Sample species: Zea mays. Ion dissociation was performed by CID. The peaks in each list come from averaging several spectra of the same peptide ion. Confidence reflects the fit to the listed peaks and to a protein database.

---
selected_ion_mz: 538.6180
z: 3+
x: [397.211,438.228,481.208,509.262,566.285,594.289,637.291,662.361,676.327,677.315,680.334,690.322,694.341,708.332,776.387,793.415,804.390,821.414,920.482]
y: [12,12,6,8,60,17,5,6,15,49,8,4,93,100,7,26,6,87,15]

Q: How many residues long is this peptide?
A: 17 amino acid residues.

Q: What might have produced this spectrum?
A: AASHGGLNLVQGAFSGK
Confidence: very high

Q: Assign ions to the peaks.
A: y8^2 (397.21), y4 (438.23), b6 (481.21), y5 (509.26), y6 (566.29), b7 (594.29), y7-H2O (676.33), y7-NH3 (677.32), a8 (680.33), b8-H2O (690.32), y7 (694.34), b8 (708.33), y8-NH3 (776.39), y8 (793.42), b9-NH3 (804.39), b9 (821.41), b10 (920.48)

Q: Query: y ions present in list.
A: y4, y5, y6, y7 and y8.

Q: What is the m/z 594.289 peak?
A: m/z: 594.289 | Ion: b7 | Description: the first 7 residues (AASHGGL), charge 1+

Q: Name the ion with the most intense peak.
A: The ion b8 accounts for m/z 708.332: the first 8 residues (AASHGGLN), charge 1+.

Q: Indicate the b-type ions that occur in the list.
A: b6, b7, b8, b9 and b10.